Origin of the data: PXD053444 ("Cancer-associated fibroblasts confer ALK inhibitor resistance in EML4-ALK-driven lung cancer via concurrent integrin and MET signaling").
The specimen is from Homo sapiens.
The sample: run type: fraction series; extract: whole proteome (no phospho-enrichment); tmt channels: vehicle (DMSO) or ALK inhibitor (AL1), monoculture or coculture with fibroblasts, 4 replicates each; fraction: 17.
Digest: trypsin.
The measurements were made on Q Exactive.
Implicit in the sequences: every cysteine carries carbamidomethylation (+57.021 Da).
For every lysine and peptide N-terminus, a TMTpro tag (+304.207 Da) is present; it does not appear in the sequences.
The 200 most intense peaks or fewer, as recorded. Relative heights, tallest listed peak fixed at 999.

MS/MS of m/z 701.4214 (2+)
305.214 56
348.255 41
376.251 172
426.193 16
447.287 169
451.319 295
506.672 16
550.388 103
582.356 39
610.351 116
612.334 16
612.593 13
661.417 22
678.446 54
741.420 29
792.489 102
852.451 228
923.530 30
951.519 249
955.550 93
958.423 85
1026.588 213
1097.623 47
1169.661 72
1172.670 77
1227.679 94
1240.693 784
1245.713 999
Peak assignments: 451.319 y1+ +K | 550.388 y2+ +V | 678.446 y3+ +Q | 792.489 y4+ +N | 955.550 y5+ +Y | 1026.588 y6+ +A | 376.251 b1+ +A | 447.287 b2+ +A | 610.351 b3+ +Y | 852.451 b5+ +NQ | 951.519 b6+ +V | 661.417 y3-NH3+ | 348.255 a1+ | 582.356 a3+ | 923.530 a6+ | 305.214 whole tag
Suggested sequence: AAYNQVK
Assignment confidence: 99%
Molecular formula: C51[13C]14H106N12[15N]4O17
Monoisotopic mass: 1400.8273 Da
Explained intensity: 47%
Neutral mass: 1400.828 Da
Residues the ladder does not order: none